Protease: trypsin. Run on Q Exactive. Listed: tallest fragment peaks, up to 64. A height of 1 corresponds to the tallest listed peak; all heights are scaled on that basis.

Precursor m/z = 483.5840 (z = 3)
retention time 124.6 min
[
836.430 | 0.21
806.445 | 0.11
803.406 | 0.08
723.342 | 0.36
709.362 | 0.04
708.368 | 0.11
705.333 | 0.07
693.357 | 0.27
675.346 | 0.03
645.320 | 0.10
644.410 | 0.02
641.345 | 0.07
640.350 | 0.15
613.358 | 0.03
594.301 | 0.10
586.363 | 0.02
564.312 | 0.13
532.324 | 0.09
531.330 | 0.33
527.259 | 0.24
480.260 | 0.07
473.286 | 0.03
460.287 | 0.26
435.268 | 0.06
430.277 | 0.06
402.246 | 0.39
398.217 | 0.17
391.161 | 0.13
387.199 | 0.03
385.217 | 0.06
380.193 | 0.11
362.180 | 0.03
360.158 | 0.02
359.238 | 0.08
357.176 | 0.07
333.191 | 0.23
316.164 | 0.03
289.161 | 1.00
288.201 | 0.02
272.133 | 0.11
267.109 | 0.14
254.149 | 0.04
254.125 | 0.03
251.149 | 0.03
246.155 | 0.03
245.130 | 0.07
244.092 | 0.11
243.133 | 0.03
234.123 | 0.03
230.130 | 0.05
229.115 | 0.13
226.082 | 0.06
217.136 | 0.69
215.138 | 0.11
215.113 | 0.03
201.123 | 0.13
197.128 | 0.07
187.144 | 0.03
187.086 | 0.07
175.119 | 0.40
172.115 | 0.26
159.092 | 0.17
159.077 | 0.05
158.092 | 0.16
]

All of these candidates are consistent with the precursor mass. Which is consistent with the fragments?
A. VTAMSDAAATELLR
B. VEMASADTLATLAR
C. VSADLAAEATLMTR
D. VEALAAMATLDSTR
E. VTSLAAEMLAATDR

B = VEMASADTLATLAR. How many b and y ions does each candidate match? 5 for A, 9 for B, 2 for C, 3 for D and 4 for E.

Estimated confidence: high
Assignments: 175.119 y1, 531.330 y5, 460.287 y4, 158.092 y1-NH3, 201.123 a2, 229.115 b2, 359.238 y3, 675.346 y13 2+, 246.155 y2, 360.158 b3, 644.410 y6
Looks chimeric with: FLHEIYNEIGGR, 3+, precursor 483.25. Ions: 289.161 y3, 398.217 b3, 402.246 y4, 527.259 b4, 803.406 b6